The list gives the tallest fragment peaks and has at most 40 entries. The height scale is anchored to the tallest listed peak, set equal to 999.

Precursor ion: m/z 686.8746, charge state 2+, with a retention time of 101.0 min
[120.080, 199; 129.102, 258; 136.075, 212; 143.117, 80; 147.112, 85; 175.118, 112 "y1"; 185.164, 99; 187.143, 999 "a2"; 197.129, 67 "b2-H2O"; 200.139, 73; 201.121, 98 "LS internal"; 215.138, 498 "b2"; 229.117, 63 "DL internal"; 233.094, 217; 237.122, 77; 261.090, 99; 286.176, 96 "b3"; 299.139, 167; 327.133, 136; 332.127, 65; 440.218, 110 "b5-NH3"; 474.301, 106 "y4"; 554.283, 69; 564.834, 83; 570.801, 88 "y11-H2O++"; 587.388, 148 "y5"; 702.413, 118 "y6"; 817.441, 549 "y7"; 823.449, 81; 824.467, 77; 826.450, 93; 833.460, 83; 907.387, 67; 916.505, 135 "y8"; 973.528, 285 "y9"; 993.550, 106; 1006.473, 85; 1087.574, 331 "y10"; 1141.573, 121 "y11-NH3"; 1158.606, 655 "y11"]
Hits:
  TIANGVDDLSVLR (0.99)
PTMs: none | Elemental formula: C58H101N17O21 | Precursor mass error: -0.8 ppm | Bonds covered: 9 of 12 | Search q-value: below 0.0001 | Stretches of unproven order: T1-I2, S10-L12

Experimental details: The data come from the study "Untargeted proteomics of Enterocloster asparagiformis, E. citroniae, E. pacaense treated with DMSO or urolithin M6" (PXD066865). The sample: material: cell lysate; treatment: vehicle (DMSO); time: 4 h. Digest: trypsin. Acquisition instrument: Orbitrap Fusion.